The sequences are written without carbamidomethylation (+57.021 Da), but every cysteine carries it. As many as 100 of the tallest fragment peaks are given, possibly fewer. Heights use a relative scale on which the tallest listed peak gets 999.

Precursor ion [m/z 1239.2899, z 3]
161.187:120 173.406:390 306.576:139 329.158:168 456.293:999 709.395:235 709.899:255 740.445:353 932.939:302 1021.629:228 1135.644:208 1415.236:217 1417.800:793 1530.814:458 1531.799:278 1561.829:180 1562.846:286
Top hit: ATSNYVSANGDEVLFETTLAAGSPGQNPAINAVPAIR 60%
Precursor neutral mass: 3714.848 Da
Peak annotations:
m/z 456.293: y4
m/z 709.395: y14^2
m/z 709.899: y14^2 isotope
m/z 740.445: y7
m/z 1021.629: y10
m/z 1135.644: y11
m/z 1417.800: y14
m/z 1531.799: y31-H2O^2
m/z 1561.829: y16

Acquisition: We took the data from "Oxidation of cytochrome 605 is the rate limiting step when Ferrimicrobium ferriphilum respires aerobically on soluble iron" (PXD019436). The sample was sourced from Ferrimicrobium acidiphilum DSM 19497. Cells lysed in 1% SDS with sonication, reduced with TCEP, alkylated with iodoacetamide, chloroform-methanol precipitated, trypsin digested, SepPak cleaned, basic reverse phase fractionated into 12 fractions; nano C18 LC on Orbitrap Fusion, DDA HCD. Sample details: strain: DSM 19497; material: cells. Proteolytic enzyme: trypsin. The measurements used Orbitrap Fusion as the mass spectrometer and HCD for fragmentation.